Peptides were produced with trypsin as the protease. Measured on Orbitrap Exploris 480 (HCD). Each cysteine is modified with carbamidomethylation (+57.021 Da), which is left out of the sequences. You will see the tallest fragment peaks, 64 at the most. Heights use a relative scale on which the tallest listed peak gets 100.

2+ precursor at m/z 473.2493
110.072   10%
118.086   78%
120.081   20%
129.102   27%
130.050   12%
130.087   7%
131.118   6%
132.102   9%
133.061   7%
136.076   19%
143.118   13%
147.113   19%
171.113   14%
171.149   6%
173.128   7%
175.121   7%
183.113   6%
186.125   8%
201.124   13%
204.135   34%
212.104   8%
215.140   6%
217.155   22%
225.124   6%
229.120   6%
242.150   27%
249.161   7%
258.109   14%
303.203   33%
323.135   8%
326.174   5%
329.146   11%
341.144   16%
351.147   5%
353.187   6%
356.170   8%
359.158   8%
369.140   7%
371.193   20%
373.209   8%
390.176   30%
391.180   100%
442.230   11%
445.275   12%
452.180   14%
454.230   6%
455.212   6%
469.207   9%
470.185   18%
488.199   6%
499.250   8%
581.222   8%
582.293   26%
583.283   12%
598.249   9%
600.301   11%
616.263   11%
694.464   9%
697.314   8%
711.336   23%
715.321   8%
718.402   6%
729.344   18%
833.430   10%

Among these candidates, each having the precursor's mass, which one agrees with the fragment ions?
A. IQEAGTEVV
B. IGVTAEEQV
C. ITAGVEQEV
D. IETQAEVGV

A fits best.

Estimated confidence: near certain, 99%
Peak identities:
- 118.086: y1
- 217.155: y2
- 242.150: b2
- 371.193: b3
- 442.230: b4
- 499.250: b5
- 600.301: b6
- 729.344: b7
- 225.124: b2-NH3
- 582.293: b6-H2O
- 711.336: b7-H2O
- 258.109: internal EAG
- 329.146: internal QEA
- 359.158: internal EAGT